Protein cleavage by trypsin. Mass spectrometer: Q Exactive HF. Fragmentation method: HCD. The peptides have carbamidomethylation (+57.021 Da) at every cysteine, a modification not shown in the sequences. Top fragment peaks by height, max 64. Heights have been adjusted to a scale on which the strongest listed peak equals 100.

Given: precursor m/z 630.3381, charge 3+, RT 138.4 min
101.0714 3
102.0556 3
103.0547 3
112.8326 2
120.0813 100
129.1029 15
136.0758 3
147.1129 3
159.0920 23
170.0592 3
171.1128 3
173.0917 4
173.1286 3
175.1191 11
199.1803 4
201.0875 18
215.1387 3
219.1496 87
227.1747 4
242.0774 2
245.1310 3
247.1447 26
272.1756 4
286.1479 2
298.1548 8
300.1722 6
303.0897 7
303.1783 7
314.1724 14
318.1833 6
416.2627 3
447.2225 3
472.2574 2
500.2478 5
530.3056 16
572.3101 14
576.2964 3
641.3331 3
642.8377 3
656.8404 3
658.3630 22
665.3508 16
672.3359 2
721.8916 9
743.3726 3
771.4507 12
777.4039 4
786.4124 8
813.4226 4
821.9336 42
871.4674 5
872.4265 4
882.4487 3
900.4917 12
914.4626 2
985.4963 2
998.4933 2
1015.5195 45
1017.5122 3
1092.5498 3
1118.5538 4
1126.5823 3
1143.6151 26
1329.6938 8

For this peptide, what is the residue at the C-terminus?
Arginine (R).

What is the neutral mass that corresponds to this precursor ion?
That works out to 1887.992 Da: (m/z − 1.00728) × 3.

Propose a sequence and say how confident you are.
FVAELWKDEIQNIQR (very strong, 99%)

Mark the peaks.
- 101.07: imm. Q
- 102.06: imm. E
- 120.08: imm. F
- 159.09: imm. W
- 171.11: internal VA
- 173.09: internal AE-CO
- 175.12: y1
- 201.09: internal AE
- 219.15: a2
- 247.14: b2
- 286.15: y2-NH3
- 300.17: b3-H2O
- 303.18: y2
- 314.17: internal AEL
- 318.18: b3
- 416.26: y3
- 447.22: b4
- 500.25: internal AELW
- 530.31: y4
- 572.31: y9++
- 641.33: y5-NH3
- 656.84: y10-NH3++
- 658.36: y5
- 665.35: y10++
- 721.89: y11++
- 771.45: y6
- 777.40: y12-H2O++
- 786.41: y12++
- 813.42: y13-NH3++
- 821.93: y13++
- 871.47: y14++
- 900.49: y7
- 998.49: y8-NH3
- 1015.52: y8
- 1118.55: b9
- 1126.58: y9-NH3
- 1143.62: y9
- 1329.69: y10